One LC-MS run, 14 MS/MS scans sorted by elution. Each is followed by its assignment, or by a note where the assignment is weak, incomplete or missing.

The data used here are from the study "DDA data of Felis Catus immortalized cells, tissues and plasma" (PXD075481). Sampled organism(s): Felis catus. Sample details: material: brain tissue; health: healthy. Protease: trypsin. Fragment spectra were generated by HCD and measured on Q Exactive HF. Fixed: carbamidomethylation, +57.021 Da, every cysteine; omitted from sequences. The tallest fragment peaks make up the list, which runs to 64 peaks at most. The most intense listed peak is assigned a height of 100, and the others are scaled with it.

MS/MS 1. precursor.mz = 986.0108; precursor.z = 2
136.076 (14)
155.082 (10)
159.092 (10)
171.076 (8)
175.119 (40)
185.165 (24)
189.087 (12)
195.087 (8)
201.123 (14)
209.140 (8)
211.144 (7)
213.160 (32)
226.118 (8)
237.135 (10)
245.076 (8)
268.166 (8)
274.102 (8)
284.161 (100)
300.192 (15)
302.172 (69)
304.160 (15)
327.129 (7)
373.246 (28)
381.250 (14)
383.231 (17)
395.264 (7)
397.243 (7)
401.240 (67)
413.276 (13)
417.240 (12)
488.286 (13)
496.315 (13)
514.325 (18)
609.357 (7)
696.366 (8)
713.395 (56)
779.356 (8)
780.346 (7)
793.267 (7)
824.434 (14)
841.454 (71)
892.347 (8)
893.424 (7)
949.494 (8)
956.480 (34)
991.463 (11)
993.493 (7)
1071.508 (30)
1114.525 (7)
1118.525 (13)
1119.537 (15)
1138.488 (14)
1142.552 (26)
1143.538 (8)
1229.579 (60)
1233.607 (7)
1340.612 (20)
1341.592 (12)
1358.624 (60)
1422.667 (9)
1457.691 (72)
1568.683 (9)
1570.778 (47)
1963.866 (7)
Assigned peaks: 175.12 -> y_1; 304.16 -> y_2; 488.29 -> y_4; 713.40 -> y_6; 841.45 -> y_7; 956.48 -> y_8; 1071.51 -> y_9; 1142.55 -> y_10; 1229.58 -> y_11; 1358.62 -> y_12; 1457.69 -> y_13; 1570.78 -> y_14; 189.09 -> b_2; 302.17 -> b_3; 401.24 -> b_4; 514.33 -> b_5; 696.37 -> y_6-NH3; 824.43 -> y_7-NH3; 1340.61 -> y_12-H2O; 1341.59 -> y_12-NH3; 171.08 -> b_2-H2O; 284.16 -> b_3-H2O; 383.23 -> b_4-H2O; 496.32 -> b_5-H2O; 373.25 -> a_4; 185.17 -> internal-LV-CO; 201.12 -> internal-SL; 213.16 -> internal-LV; 226.12 -> internal-QP; 274.10 -> internal-SAD; 300.19 -> internal-SLV; 413.28 -> internal-SLVI
Peptide call: TSLVIVESADDQPQALER
Reliability: 0.99
Other possibilities: none in contention
Organism: Felis catus; Measured neutral mass: 1970.007 Da

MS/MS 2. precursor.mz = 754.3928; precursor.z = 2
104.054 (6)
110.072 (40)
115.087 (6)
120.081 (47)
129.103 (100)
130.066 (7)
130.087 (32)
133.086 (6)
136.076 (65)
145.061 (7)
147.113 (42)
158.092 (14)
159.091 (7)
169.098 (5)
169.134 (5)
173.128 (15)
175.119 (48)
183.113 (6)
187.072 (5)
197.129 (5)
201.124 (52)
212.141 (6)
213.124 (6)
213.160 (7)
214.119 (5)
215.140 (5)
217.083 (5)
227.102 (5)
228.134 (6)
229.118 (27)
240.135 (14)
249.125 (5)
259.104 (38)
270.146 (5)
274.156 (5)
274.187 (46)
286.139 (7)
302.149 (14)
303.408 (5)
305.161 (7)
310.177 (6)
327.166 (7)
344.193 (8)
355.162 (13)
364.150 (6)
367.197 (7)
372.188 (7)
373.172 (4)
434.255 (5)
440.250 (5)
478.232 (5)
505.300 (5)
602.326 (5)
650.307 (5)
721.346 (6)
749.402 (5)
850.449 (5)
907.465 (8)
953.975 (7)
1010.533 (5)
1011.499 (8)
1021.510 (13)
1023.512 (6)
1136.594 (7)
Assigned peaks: 147.11 -> y_1; 505.30 -> y_5; 1023.51 -> y_10; 1136.59 -> y_11; 145.06 -> b_2; 259.10 -> b_3; 372.19 -> b_4; 129.10 -> y_1-H2O; 130.09 -> y_1-NH3; 355.16 -> b_4-NH3; 344.19 -> a_4; 104.05 -> imm. M
Peptide call: SGNIINMSSVASSLK
Reliability: 0.99
Other possibilities: none in contention
Organism: Felis catus; Measured neutral mass: 1506.771 Da

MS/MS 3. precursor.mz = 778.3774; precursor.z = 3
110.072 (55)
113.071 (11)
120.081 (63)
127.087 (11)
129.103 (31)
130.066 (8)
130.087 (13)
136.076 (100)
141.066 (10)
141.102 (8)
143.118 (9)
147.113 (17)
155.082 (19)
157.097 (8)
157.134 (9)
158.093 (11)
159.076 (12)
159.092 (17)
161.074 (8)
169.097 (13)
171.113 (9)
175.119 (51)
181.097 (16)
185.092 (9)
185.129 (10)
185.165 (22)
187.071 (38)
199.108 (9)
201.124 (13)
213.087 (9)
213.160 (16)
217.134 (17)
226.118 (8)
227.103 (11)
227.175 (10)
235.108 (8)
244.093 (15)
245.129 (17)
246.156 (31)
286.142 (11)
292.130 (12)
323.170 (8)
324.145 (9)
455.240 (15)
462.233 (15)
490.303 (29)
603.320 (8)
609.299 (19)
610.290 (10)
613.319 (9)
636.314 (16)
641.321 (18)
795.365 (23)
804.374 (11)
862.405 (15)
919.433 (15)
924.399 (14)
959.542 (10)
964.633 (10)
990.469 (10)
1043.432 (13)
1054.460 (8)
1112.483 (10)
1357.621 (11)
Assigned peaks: 147.11 -> y_1; 490.30 -> y_4; 959.54 -> y_9; 292.13 -> b_2; 129.10 -> y_1-H2O; 130.09 -> y_1-NH3; 226.12 -> internal-GPA; 323.17 -> internal-PGPA; 110.07 -> imm. H; 120.08 -> imm. F; 136.08 -> imm. Y
Peptide call: YQLEHENEPFSPGPAFPFVK
Reliability: 0.90
Other possibilities: none in contention
Organism: Felis catus; Measured neutral mass: 2332.110 Da
Further peaks fit a co-eluting peptide: KIGQPTLLLYVDAGPETMTQR [z=3] - 175.12 -> y_1; 636.31 -> y_5; 862.41 -> y_7; 919.43 -> y_8; 990.47 -> y_9

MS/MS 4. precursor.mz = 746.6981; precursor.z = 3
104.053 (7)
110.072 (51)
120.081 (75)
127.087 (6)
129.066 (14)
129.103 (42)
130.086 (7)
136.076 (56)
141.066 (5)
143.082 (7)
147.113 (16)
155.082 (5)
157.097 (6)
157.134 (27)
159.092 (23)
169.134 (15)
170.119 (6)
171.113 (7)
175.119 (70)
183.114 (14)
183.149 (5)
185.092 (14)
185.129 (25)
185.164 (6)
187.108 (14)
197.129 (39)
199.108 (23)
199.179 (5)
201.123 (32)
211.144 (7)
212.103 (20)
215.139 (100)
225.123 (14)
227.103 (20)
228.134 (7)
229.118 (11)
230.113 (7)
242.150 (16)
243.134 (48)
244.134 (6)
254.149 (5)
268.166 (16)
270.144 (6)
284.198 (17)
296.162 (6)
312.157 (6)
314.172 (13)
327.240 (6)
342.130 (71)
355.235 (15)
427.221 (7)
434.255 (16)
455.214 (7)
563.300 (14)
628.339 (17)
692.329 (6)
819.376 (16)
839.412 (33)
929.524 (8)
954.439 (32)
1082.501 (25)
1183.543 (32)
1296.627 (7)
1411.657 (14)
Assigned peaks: 175.12 -> y_1; 434.26 -> y_3; 563.30 -> y_4; 839.41 -> y_6; 954.44 -> y_7; 1082.50 -> y_8; 1183.54 -> y_9; 1296.63 -> y_10; 1411.66 -> y_11; 819.38 -> y_13++; 243.13 -> b_2; 314.17 -> b_3; 225.12 -> b_2-H2O; 296.16 -> b_3-H2O; 215.14 -> a_2; 157.10 -> internal-SP-CO; 157.13 -> internal-LA-CO; 183.11 -> internal-LS-H2O; 185.09 -> internal-SP; 185.13 -> internal-LA; 199.11 -> internal-PE-CO; 201.12 -> internal-LS; 212.10 -> internal-TQ-H2O; 227.10 -> internal-PE; 229.12 -> internal-DL; 230.11 -> internal-TQ; 342.13 -> internal-PED; 455.21 -> internal-PEDL; 104.05 -> imm. M; 120.08 -> imm. F
Peptide call: ELALSSPEDLTQDFEEMKR
Reliability: 0.99
Other possibilities: none in contention
Organism: Felis catus; Measured neutral mass: 2237.072 Da

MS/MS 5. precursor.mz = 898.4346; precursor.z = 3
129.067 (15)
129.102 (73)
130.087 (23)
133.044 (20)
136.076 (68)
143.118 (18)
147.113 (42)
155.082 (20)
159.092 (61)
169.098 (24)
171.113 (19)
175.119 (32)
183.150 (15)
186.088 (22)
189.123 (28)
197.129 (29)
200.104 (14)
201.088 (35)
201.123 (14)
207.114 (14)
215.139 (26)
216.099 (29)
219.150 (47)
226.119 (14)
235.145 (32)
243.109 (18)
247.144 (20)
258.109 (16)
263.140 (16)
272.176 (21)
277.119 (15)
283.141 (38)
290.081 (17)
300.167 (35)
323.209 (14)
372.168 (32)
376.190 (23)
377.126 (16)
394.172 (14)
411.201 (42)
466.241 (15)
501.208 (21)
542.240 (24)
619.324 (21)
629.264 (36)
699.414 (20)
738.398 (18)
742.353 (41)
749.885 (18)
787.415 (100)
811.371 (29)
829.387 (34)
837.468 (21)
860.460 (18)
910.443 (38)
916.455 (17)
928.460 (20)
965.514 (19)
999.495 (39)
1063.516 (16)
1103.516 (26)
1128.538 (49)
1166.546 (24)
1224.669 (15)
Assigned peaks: 175.12 -> y_1; 376.19 -> y_3; 699.41 -> y_6; 1103.52 -> y_9; 749.89 -> y_13++; 263.14 -> b_2; 1063.52 -> b_8-H2O; 787.42 -> b_13-NH3++; 235.15 -> a_2; 133.04 -> imm. C(cam); 136.08 -> imm. Y; 159.09 -> imm. W
Peptide call: YVWLVYEQNGPLKCDEPILSNR
Reliability: 0.90
Other possibilities: none in contention
Organism: Felis catus; Measured neutral mass: 2692.282 Da

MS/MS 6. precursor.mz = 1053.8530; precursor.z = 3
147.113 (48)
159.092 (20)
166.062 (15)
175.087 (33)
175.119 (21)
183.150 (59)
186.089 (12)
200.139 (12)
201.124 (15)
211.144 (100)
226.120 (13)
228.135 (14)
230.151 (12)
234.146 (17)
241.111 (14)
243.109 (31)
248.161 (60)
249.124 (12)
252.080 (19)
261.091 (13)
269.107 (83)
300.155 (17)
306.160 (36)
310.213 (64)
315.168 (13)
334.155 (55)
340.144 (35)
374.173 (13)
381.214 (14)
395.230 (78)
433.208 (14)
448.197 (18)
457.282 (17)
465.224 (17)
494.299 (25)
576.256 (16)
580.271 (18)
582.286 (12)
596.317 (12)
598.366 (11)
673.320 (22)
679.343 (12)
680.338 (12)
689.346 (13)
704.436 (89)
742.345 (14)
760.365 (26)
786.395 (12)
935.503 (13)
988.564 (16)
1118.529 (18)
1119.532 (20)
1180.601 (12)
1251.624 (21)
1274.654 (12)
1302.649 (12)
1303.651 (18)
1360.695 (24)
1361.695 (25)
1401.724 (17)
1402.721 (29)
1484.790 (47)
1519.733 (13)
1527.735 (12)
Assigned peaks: 147.11 -> y_1; 234.15 -> y_2; 381.21 -> y_3; 1527.74 -> y_13; 269.11 -> b_2; 340.14 -> b_3; 673.32 -> b_6; 1519.73 -> b_14; 760.37 -> b_14++; 241.11 -> a_2
Peptide call: MHAAYVRPGGVHQDLPLGLMDDIYEFSK
Reliability: 0.90
Other possibilities: none in contention
Organism: Felis catus; Measured neutral mass: 3158.537 Da
Further peaks fit a co-eluting peptide: FWNQLDKADIAVPLVFTK [z=2] - 248.16 -> y_2; 334.16 -> b_2; 395.23 -> y_3; 448.20 -> b_3; 494.30 -> y_4; 576.26 -> b_4; 689.35 -> b_5; 704.44 -> y_6; 1118.53 -> b_9; 1302.65 -> b_11; 1401.72 -> b_12

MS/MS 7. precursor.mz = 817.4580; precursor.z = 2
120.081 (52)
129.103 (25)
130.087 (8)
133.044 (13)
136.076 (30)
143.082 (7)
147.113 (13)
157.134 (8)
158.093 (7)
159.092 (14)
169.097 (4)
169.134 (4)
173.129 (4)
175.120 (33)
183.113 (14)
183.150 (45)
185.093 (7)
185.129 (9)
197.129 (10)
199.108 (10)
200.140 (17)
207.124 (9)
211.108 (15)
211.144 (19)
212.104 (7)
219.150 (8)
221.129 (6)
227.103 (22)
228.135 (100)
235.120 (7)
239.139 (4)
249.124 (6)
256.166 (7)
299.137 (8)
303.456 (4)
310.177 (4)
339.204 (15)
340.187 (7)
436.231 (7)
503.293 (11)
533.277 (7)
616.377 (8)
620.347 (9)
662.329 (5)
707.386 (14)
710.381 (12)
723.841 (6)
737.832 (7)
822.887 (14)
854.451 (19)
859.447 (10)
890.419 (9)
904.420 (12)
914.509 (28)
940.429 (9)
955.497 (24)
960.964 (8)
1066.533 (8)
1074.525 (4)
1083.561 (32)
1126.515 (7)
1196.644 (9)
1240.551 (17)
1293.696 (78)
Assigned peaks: 175.12 -> y_1; 436.23 -> y_3; 620.35 -> y_5; 707.39 -> y_6; 854.45 -> y_7; 955.50 -> y_8; 1083.56 -> y_9; 1196.64 -> y_10; 1293.70 -> y_11; 228.14 -> b_2; 158.09 -> y_1-NH3; 1066.53 -> y_9-NH3; 533.28 -> y_9-H2O++; 211.11 -> b_2-NH3; 200.14 -> a_2; 157.13 -> internal-AL-CO; 183.15 -> internal-IP-CO; 185.13 -> internal-AL; 211.14 -> internal-IP; 221.13 -> internal-TF-CO; 249.12 -> internal-TF; 339.20 -> internal-PIQ; 120.08 -> imm. F
Peptide call: INIPIQTFSALNFR
Reliability: 0.99
Other possibilities: none in contention
Organism: Felis catus; Measured neutral mass: 1632.901 Da

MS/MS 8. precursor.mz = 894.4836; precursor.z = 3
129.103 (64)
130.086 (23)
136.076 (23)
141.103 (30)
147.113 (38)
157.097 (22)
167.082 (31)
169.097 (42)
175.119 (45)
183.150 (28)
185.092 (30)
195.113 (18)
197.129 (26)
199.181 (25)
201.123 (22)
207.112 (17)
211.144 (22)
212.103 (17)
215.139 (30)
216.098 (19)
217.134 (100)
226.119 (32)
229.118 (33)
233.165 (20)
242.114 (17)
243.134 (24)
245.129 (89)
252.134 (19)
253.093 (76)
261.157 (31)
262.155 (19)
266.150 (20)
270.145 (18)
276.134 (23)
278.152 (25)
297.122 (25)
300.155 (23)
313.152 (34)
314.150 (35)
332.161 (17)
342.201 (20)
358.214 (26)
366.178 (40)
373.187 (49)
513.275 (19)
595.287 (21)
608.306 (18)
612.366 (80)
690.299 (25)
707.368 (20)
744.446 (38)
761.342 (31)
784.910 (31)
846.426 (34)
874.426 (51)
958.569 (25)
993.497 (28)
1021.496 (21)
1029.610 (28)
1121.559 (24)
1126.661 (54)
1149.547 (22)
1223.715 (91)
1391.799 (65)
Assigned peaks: 175.12 -> y_1; 262.16 -> y_2; 252.13 -> y_5++; 1126.66 -> b_10; 1223.72 -> b_11; 612.37 -> b_11++; 245.13 -> y_2-NH3; 332.16 -> y_3-NH3; 1021.50 -> y_18-NH3++; 242.11 -> internal-PGS; 136.08 -> imm. Y
Peptide call: QVPGIKFSIRPQQPYNDLPPGSSR
Reliability: 0.50
Other possibilities: something unlisted - 0.50
Measured neutral mass: 2680.429 Da

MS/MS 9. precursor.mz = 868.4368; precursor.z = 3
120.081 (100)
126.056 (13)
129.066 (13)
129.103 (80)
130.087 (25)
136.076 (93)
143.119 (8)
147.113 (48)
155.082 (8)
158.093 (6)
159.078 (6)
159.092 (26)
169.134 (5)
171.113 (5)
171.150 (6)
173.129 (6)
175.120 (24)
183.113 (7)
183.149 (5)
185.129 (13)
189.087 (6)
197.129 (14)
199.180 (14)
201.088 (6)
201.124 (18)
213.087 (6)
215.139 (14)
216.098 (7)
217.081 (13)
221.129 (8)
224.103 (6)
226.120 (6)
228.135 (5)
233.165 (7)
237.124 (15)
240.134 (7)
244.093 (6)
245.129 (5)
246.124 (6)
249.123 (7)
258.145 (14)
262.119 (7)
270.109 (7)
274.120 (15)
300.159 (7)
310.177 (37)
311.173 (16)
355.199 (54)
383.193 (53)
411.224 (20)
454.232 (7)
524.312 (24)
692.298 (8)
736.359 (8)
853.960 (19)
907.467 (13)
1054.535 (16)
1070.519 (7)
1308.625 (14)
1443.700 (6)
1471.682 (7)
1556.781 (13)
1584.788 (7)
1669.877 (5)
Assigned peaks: 147.11 -> y_1; 310.18 -> y_2; 411.22 -> y_3; 524.31 -> y_4; 853.96 -> y_14++; 270.11 -> b_3; 383.19 -> b_4; 129.10 -> y_1-H2O; 130.09 -> y_1-NH3; 355.20 -> a_4; 136.08 -> imm. Y; 159.09 -> imm. W
Peptide call: (pyro)-QSALISWQPPRAEIENYILTYK
Reliability: 0.90
Other possibilities: none in contention
Organism: Felis catus; Measured neutral mass: 2602.289 Da

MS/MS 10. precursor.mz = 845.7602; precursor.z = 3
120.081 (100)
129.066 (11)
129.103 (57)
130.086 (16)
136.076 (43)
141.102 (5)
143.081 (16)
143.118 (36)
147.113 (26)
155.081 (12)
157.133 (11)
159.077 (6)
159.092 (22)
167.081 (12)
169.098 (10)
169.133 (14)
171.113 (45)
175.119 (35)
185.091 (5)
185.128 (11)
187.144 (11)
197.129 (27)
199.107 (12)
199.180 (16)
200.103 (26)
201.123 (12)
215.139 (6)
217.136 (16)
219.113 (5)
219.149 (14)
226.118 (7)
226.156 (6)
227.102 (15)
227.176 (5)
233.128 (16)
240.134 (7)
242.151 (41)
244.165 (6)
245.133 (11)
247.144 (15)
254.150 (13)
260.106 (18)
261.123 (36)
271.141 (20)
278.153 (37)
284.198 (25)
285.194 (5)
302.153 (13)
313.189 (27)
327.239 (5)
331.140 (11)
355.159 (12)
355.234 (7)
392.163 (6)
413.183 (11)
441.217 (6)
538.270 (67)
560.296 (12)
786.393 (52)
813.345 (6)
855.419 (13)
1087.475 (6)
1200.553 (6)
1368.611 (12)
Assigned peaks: 147.11 -> y_1; 278.15 -> y_2; 441.22 -> y_3; 538.27 -> y_4; 1368.61 -> y_11; 171.11 -> b_2; 284.20 -> b_3; 355.23 -> b_4; 129.10 -> y_1-H2O; 130.09 -> y_1-NH3; 143.12 -> a_2; 327.24 -> a_4; 242.15 -> internal-GIA; 271.14 -> internal-AAQ; 302.15 -> internal-MLG; 313.19 -> internal-LAQ; 392.16 -> internal-PYM; 120.08 -> imm. F; 136.08 -> imm. Y
Peptide call: IGIAAQMLGLAQGCFDHTIPYMK
Reliability: 0.90
Other possibilities: none in contention
Organism: Felis catus; Measured neutral mass: 2534.259 Da

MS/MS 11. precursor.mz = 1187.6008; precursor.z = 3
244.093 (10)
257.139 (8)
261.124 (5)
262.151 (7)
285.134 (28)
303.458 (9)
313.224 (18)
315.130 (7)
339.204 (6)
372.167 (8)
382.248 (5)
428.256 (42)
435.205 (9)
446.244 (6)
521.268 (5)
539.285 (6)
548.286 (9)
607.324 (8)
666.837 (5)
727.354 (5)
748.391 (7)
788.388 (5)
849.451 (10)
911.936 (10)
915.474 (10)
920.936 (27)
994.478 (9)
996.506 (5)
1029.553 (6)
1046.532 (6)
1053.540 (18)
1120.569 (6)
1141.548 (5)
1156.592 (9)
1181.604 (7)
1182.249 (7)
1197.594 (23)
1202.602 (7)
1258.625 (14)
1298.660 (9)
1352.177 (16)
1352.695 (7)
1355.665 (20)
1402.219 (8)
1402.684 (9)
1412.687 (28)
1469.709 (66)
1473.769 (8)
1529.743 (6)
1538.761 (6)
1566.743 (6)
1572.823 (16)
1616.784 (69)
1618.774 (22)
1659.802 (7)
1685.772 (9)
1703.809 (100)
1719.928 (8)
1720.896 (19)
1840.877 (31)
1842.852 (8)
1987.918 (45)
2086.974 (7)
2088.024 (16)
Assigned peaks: 435.21 -> y_3; 548.29 -> y_4; 849.45 -> y_7; 1053.54 -> y_9; 1197.59 -> y_11; 1355.67 -> y_13; 1412.69 -> y_14; 1469.71 -> y_15; 1616.78 -> y_16; 1703.81 -> y_17; 313.22 -> b_3; 1202.60 -> b_23-NH3++; 1181.60 -> p-H2O+++; 446.24 -> internal-LQGF
Peptide call: KLAEHCSGLQGFLIFRSFGGGTGSGFTSLLMER
Reliability: 0.90
Other possibilities: none in contention
Organism: Felis catus; Measured neutral mass: 3559.781 Da

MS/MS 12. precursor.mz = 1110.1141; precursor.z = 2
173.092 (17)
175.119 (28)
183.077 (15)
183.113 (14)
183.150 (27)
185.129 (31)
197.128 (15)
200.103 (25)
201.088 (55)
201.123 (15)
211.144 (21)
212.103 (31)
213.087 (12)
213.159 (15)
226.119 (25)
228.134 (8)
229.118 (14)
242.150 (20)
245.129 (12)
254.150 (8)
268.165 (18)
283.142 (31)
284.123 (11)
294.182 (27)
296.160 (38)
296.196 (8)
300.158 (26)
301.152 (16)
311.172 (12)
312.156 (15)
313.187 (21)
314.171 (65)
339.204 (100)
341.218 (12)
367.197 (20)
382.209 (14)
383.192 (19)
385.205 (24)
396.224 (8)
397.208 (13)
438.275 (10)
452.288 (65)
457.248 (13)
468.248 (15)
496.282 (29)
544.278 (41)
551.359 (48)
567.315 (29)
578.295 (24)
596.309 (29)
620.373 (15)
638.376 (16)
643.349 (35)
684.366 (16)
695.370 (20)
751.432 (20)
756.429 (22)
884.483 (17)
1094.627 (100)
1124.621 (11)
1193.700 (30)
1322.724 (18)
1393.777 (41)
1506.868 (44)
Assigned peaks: 294.18 -> y_2; 457.25 -> y_3; 544.28 -> y_4; 643.35 -> y_5; 756.43 -> y_6; 884.48 -> y_7; 1094.63 -> y_9; 1193.70 -> y_10; 1322.72 -> y_11; 1393.78 -> y_12; 1506.87 -> y_13; 201.09 -> b_2; 314.17 -> b_3; 385.21 -> b_4; 183.08 -> b_2-H2O; 296.16 -> b_3-H2O; 367.20 -> b_4-H2O; 596.31 -> b_6-H2O; 695.37 -> b_7-H2O; 173.09 -> a_2; 183.11 -> internal-TV-H2O; 183.15 -> internal-PI-CO; 185.13 -> internal-AL; 197.13 -> internal-VP; 200.10 -> internal-AQ; 201.12 -> internal-TV; 211.14 -> internal-PI; 213.16 -> internal-VL; 229.12 -> internal-EV; 242.15 -> internal-IQ; 283.14 -> internal-AQT-H2O; 300.16 -> internal-AEV; 301.15 -> internal-AQT; 313.19 -> internal-LAQ; 339.20 -> internal-PIQ; 341.22 -> internal-QLV; 397.21 -> internal-AEVP; 438.28 -> internal-VPIQ; 452.29 -> internal-PIQL; 551.36 -> internal-PIQLV
Peptide call: EALAQTVLAEVPIQLVSYFK
Reliability: 0.99
Other possibilities: none in contention
Organism: Felis catus; Measured neutral mass: 2218.214 Da

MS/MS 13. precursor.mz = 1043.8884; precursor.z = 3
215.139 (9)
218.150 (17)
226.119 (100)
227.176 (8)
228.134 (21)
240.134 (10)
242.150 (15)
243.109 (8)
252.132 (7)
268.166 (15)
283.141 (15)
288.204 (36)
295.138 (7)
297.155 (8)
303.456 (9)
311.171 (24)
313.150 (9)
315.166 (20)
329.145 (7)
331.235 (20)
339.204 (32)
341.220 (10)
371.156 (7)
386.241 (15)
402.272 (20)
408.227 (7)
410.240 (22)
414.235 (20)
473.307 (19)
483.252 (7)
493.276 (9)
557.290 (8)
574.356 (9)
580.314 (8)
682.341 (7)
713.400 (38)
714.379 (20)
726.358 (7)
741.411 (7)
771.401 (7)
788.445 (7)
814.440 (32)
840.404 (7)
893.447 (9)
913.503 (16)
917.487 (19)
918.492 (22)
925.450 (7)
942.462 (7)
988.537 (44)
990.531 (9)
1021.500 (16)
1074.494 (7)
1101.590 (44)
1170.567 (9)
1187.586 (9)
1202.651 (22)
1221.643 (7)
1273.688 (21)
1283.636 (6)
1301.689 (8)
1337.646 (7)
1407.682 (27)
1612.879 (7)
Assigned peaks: 893.45 -> y_8; 1021.50 -> y_9; 1407.68 -> y_13; 227.18 -> b_2; 557.29 -> b_5; 741.41 -> b_7; 1221.64 -> y_23-H2O++
Peptide call: LLSDQIALEASLINQIADSLQNTTSDISR
Reliability: 0.60
Other possibilities: something unlisted - 0.40
Measured neutral mass: 3128.643 Da

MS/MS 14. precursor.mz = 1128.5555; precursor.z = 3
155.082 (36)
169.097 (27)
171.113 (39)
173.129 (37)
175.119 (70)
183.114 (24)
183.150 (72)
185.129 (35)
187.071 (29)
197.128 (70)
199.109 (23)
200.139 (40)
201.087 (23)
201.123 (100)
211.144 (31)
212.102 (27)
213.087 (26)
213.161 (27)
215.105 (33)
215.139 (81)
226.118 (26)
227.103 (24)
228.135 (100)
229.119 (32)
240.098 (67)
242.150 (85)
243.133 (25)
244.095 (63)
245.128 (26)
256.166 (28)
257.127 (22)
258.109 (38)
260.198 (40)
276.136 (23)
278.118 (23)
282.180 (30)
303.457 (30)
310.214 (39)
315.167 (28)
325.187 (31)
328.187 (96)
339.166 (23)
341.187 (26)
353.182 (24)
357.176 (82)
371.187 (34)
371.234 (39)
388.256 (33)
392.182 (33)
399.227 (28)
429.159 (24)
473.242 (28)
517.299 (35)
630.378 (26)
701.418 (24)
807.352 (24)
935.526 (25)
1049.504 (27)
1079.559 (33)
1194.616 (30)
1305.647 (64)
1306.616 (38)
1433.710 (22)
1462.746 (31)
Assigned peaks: 260.20 -> y_2; 388.26 -> y_3; 517.30 -> y_4; 630.38 -> y_5; 701.42 -> y_6; 935.53 -> y_8; 1079.56 -> y_10; 1194.62 -> y_11; 228.14 -> b_2; 315.17 -> b_3; 371.23 -> y_3-NH3; 1305.65 -> y_12-NH3; 1433.71 -> y_13-NH3; 200.14 -> a_2; 339.17 -> internal-VEQ-H2O; 357.18 -> internal-VEQ
Peptide call: INSCFSANTVEQIIENLQQDGSSFALEQLK
Reliability: 0.90
Other possibilities: none in contention
Organism: Felis catus; Measured neutral mass: 3382.645 Da